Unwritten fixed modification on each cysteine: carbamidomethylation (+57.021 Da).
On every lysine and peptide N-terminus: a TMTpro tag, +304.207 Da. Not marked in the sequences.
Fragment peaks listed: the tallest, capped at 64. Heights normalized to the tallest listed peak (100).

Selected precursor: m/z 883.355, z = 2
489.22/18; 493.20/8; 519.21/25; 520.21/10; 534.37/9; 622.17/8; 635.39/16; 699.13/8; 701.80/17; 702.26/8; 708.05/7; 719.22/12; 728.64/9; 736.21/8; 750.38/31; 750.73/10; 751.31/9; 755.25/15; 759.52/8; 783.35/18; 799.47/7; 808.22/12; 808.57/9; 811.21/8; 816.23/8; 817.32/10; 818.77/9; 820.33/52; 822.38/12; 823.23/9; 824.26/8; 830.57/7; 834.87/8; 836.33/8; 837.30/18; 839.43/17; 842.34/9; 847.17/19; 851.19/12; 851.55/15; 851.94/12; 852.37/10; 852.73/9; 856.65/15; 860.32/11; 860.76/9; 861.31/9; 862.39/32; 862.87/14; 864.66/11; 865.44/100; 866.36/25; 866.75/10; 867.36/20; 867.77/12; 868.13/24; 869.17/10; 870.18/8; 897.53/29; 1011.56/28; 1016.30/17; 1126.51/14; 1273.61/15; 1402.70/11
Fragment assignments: b(4) at 750.38; b(5) at 897.53; b(6) at 1011.56; y(8) at 1016.30; b(3) at 635.39; y(6) at 755.25; b(8) at 1273.61; b(7) at 1126.51; b(9) at 1402.70; b(2) at 534.37; y(4) at 493.20; y(5)-18 at 622.17
Top candidate: TQTDFNDM(+15.99)EDDD (prob. 99%)
Elemental formula: C64[13C]7H105N15[15N]2O33S
Calculated monoisotopic mass: 1764.6957 Da
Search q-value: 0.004
Protein: Importin-5 (IPO5, O00410)
Residues: 587-598
Protein's organism: Homo sapiens
Specificity: one end was not made by the enzyme

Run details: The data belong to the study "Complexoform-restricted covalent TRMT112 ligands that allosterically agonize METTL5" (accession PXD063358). The sample was prepared from Homo sapiens. Conditions of this sample: strain: Ramos; material: cells; extract: streptavidin enrichment of probe-labelled proteins (protein-directed ABPP); method: TMT multiplex, MS3, Orbitrap; multiplexed conditions: DMSO or competitors FWG-1A, FWG-1B, FWG-2A, FWG-2B (50 µM, 3 h) followed by alkyne probes FWG-3A, FWG-3B, FWG-4A, FWG-4B (10 µM, 1 h); fraction: 02. Peptides were produced with trypsin as the protease. These are CID spectra. Fragment m/z values are accurate only to about 0.5.